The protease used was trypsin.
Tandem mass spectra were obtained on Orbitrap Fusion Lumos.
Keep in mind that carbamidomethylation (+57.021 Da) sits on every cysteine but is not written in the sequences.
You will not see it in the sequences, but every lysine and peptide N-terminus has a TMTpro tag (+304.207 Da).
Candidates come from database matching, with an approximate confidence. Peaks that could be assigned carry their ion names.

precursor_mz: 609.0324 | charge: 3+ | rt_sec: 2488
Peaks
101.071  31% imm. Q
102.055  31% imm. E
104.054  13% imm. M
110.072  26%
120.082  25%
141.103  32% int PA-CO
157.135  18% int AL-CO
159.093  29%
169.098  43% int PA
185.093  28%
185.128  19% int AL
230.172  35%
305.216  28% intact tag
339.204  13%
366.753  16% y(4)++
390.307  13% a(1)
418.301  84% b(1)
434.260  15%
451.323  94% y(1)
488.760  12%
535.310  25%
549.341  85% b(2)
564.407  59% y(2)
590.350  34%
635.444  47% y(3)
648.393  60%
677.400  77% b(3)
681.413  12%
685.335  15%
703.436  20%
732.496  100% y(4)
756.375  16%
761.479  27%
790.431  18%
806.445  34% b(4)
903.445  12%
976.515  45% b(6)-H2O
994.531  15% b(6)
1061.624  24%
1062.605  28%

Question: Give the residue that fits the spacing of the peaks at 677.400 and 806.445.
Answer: For a gap of 129.045, the match is glutamate (E), with residue mass 129.043.

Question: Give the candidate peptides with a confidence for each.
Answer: IMQETSVPALK, secure, 99%

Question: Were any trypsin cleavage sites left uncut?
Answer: No missed sites.